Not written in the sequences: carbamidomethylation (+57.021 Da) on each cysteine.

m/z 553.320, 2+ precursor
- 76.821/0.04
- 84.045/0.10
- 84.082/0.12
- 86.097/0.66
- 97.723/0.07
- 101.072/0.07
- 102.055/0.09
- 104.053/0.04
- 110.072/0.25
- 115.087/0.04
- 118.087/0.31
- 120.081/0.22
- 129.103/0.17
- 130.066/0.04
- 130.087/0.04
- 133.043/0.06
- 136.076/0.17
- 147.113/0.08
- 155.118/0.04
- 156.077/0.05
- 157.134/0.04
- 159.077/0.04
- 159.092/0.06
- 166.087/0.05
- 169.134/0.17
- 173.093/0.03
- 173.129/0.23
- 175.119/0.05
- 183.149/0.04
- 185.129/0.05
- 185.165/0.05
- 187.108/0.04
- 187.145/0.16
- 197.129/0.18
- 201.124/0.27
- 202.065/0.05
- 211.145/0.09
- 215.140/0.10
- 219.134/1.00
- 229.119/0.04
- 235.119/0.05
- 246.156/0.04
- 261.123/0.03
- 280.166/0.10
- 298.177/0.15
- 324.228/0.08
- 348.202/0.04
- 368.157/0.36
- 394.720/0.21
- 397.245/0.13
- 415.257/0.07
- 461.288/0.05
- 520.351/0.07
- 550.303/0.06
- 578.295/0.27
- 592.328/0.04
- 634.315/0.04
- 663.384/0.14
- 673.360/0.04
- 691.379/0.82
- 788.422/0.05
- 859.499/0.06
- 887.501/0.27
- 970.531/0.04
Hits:
* TEHPLLPVTV, 0.99
Mods: none
Share of listed intensity explained: 71%
Bonds covered: 6 of 9
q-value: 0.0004
From protein: Gelsolin-like domain-containing protein (NEMVEDRAFT_v1g243391, A7S7K4)
Residues: 343-352
Protein's organism: Nematostella vectensis
Termini: one end was not made by the enzyme
Peak labels: 84.05 imm. E-18, 86.10 imm. L/I, 102.06 imm. E, 110.07 imm. H, 118.09 y1, 169.13 int PV-28, 183.15 int PL-28, 197.13 int PV, 201.12 y2-18, 211.15 int PL, 219.13 y2, 235.12 int HP, 280.17 int PVT-18, 298.18 int PVT, 324.23 int PLL, 348.20 int HPL, 368.16 b3, 394.72 b7(2+), 397.25 y4-18, 415.26 y4, 461.29 int HPLL, 520.35 int PLLPV, 550.30 a5, 578.30 b5, 663.38 a6, 691.38 b6, 887.50 b8, 970.53 b9-18

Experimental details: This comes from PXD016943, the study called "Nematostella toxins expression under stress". Sample from Nematostella vectensis. Sample details: material: whole polyps (3 females pooled); strain: North Carolina population; treatment: control (20 °C, normal conditions). The protease here was trypsin. Peptides were fragmented with HCD and the spectra were recorded on Q Exactive.